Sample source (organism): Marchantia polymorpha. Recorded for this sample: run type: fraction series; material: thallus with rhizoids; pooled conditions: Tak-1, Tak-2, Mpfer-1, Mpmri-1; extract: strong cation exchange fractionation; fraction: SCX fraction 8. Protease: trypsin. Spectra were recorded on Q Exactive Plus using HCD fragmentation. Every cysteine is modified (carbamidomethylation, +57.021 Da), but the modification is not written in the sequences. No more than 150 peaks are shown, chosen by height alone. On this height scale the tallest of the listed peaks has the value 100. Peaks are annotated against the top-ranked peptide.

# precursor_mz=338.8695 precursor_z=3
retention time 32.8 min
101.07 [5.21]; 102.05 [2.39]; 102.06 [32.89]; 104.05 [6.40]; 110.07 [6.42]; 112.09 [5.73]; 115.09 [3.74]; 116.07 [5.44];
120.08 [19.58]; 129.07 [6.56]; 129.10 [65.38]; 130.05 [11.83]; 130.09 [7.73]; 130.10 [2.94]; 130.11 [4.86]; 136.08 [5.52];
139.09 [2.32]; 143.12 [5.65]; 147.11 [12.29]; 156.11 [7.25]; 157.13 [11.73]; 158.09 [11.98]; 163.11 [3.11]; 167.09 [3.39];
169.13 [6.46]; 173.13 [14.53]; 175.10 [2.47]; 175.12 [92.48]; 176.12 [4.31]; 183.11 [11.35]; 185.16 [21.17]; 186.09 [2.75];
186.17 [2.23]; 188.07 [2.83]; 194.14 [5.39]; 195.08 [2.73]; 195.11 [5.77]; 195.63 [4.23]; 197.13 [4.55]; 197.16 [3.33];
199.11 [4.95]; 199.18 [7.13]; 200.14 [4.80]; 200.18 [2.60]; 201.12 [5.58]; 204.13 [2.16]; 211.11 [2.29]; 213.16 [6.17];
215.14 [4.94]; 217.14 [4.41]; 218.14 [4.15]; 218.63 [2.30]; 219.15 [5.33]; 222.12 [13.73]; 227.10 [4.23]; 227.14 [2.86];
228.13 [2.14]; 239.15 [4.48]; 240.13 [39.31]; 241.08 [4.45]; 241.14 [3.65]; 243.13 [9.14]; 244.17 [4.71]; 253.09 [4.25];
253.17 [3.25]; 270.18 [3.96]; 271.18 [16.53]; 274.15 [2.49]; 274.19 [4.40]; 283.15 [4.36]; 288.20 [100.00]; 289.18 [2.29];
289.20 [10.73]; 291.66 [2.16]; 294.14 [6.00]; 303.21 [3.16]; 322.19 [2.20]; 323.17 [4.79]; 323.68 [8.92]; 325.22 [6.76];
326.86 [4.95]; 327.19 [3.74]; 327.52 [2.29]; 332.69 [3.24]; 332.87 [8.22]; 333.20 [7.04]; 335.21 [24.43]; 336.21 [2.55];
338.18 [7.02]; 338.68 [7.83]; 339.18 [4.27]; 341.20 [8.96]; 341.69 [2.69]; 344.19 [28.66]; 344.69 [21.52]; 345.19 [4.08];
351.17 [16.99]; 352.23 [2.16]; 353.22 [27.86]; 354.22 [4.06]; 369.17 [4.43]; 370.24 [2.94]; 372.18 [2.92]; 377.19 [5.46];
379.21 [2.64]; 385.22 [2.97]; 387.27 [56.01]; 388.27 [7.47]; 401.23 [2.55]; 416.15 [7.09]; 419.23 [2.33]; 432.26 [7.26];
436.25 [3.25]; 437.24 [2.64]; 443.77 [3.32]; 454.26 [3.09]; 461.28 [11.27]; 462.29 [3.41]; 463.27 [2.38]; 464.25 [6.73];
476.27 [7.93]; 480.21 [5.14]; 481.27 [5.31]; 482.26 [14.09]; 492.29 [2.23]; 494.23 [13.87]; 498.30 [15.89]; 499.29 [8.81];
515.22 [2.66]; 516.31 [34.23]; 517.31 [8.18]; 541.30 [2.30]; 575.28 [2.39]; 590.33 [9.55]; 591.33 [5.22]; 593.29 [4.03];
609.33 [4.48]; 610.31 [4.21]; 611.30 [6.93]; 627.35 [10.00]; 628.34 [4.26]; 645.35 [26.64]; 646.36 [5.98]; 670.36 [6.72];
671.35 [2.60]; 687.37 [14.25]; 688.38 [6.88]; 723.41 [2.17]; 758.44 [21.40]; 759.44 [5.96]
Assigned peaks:
y1 +R	175.12
y2 +I	288.20
y3 +V	387.27
y3(2+)	194.14
y4 +E	516.31
y5 +E	645.35
y6 +L	758.44
y7(2+) +K	443.77
b3 +QKL	370.24
y1-NH3	158.09
y2-NH3	271.18
y4-H2O	498.30
y5-H2O	627.35
b2-H2O	239.15
b2-NH3	240.13
b2-H2O(2+)	120.08
b3-H2O	352.23
b3-NH3	353.22
b4-H2O	481.27
b4-NH3	482.26
b5-H2O	610.31
b5-NH3	611.30
a1	101.07
parent-H2O(3+)	332.87
int(VI-CO)	185.16
int(VI)	213.16
int(LE-CO)	215.14
int(LE)	243.13
int(LEE)	372.18
immonium E	102.06
immonium R-NH3	112.09
y1 M+1	176.12
int(VI-CO) M+1	186.17
b2-NH3 M+1	241.14
y2 M+1	289.20
parent-H2O(3+) M+1	333.20
b3-NH3 M+1	354.22
y3 M+1	388.27
y4 M+1	517.31
y5 M+1	646.36
y6 M+1	759.44
Sequence: QKLEEVIR
Certainty: 99%
Modified residues: none; Theoretical neutral mass: 1013.5869 Da; Precursor mass error: -0.3 ppm; Intensity explained: 50%; Taxon: Marchantia polymorpha; Order not shown by the fragments: none